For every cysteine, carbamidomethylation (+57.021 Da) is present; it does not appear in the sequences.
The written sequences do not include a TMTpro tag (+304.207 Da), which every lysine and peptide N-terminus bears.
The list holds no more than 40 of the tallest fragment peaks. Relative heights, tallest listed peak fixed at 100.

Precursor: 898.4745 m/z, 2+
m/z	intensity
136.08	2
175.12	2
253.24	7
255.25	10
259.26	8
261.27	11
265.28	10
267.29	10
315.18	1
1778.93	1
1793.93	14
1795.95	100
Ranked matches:
#1 ALSQYQTELGEPR: 0.60
#2 something else: 0.40
Measured neutral mass: 1794.934 Da
Interpreted peaks:
ion	m/z
immonium Y	136.08
y1	175.12
prec	1795.95

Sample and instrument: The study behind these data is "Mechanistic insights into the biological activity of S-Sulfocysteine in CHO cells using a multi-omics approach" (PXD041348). The sample comes from Cricetulus griseus. Sample details: run type: fraction series; strain: CHO-K1 GS; material: cells; extract: tryptic peptides, high pH reversed-phase fraction; fraction: fraction 2. Proteins were proteolysed with trypsin. The data come from timsTOF Pro.